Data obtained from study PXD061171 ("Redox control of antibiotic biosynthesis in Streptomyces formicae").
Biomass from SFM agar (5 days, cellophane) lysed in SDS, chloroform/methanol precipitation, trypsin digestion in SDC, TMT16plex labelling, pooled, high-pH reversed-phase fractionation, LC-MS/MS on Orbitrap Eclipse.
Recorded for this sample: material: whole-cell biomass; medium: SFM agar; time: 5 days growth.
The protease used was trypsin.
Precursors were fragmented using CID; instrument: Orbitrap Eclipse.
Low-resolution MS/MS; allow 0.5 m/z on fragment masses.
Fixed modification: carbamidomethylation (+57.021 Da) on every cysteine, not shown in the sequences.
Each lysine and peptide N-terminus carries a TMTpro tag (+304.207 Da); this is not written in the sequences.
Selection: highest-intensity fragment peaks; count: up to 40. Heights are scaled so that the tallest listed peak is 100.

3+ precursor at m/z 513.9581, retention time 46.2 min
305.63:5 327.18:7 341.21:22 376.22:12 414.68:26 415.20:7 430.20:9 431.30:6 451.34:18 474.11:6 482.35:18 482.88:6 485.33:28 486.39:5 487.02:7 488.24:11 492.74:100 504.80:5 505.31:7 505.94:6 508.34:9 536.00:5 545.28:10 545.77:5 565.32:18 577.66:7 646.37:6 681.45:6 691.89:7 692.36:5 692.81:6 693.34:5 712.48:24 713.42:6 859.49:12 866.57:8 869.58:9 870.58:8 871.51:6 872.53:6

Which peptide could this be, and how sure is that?
AHPAM[Oxidation]FNK, probability 0.99

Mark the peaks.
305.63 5 unassigned
327.18 7 unassigned
341.21 22 b4^2+
376.22 12 b1
414.68 26 b5^2+
415.20 7 unassigned
430.20 9 y4^2+
431.30 6 unassigned
451.34 18 y1
474.11 6 unassigned
482.35 18 unassigned
482.88 6 unassigned
485.33 28 a2
486.39 5 unassigned
487.02 7 unassigned
488.24 11 b6^2+
492.74 100 unassigned
504.80 5 unassigned
505.31 7 unassigned
505.94 6 unassigned
508.34 9 precursor-18^3+
536.00 5 unassigned
545.28 10 b7^2+
545.77 5 unassigned
565.32 18 y2
577.66 7 unassigned
646.37 6 unassigned
681.45 6 b4
691.89 7 unassigned
692.36 5 unassigned
692.81 6 unassigned
693.34 5 unassigned
712.48 24 y3
713.42 6 y3 iso1
859.49 12 y4
866.57 8 unassigned
869.58 9 unassigned
870.58 8 unassigned
871.51 6 unassigned
872.53 6 unassigned

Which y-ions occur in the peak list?
y1, y2, y3 and y4.

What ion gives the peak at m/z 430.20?
The peak at m/z 430.20 is assigned to y4^2+, which represents the last 4 residues (MFNK), charge 2+.

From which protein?
Ribosome-recycling factor (frr, A0A291QH91), residues 32 to 39.